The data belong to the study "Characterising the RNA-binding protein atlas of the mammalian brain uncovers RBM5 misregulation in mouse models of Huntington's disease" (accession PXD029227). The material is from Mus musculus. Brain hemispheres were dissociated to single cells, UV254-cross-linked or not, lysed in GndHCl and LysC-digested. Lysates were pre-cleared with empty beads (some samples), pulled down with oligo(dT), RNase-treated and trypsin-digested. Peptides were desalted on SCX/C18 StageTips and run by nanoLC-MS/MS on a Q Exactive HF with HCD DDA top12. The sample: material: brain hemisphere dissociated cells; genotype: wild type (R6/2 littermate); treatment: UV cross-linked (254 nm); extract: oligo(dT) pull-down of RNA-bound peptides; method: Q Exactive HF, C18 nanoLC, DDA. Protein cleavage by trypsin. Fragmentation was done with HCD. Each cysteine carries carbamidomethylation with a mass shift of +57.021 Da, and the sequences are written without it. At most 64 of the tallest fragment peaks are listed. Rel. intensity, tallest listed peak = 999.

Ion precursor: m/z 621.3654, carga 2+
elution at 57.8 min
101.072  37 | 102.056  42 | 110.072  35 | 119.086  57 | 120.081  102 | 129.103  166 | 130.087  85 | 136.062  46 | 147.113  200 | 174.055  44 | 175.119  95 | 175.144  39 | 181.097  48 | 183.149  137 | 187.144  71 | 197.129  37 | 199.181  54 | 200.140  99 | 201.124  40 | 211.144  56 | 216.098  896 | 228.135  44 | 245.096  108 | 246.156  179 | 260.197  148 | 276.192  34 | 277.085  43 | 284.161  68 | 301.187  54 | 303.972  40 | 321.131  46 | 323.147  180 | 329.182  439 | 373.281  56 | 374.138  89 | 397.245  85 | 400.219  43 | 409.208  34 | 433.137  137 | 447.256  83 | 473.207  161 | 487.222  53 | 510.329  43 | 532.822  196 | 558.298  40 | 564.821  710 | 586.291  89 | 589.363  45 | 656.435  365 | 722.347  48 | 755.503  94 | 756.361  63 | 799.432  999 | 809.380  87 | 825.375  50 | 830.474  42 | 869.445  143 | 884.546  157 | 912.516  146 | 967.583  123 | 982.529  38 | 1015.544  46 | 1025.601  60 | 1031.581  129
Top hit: LPM[+15.9949]EVPSVILK [secure]
Error: +4.9 ppm; Explained intensity: 43%; Cleavages seen: 8 of 10; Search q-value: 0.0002; Organism: Mus musculus; Residues the ladder does not order: P6-V8
Peak identities:
101.072  37 "unknown" | 102.056  42 "Imm-E" | 110.072  35 "unknown" | 119.086  57 "unknown" | 120.081  102 "unknown" | 129.103  166 "y1-H2O" | 130.087  85 "y1-NH3" | 136.062  46 "unknown" | 147.113  200 "y1" | 174.055  44 "unknown" | 175.119  95 "unknown" | 175.144  39 "unknown" | 181.097  48 "unknown" | 183.149  137 "a2" | 187.144  71 "unknown" | 197.129  37 "unknown" | 199.181  54 "unknown" | 200.140  99 "unknown" | 201.124  40 "unknown" | 211.144  56 "b2" | 216.098  896 "unknown" | 228.135  44 "unknown" | 245.096  108 "unknown" | 246.156  179 "unknown" | 260.197  148 "y2" | 276.192  34 "unknown" | 277.085  43 "unknown" | 284.161  68 "int(VPS)" | 301.187  54 "unknown" | 303.972  40 "unknown" | 321.131  46 "unknown" | 323.147  180 "unknown" | 329.182  439 "unknown" | 373.281  56 "y3" | 374.138  89 "int(PM[+15.9949]E)" | 397.245  85 "int(PSVI)" | 400.219  43 "unknown" | 409.208  34 "unknown" | 433.137  137 "unknown" | 447.256  83 "unknown" | 473.207  161 "int(PM[+15.9949]EV)" | 487.222  53 "b4" | 510.329  43 "int(PSVIL)" | 532.822  196 "y10-CH4SO^2+" | 558.298  40 "a5" | 564.821  710 "y10^2+" | 586.291  89 "b5" | 589.363  45 "precursor-CH4SO^2+" | 656.435  365 "y6" | 722.347  48 "unknown" | 755.503  94 "y7" | 756.361  63 "unknown" | 799.432  999 "unknown" | 809.380  87 "unknown" | 825.375  50 "unknown" | 830.474  42 "unknown" | 869.445  143 "b8" | 884.546  157 "y8" | 912.516  146 "unknown" | 967.583  123 "y9-CH4SO" | 982.529  38 "b9" | 1015.544  46 "unknown" | 1025.601  60 "unknown" | 1031.581  129 "y9"
Likely co-fragmented peptide: TNIIPVLEDAR (2+), giving 175.119 y1, 216.098 b2, 246.156 y2, 329.182 b3, 799.432 y7, 912.516 y8, 1025.601 y9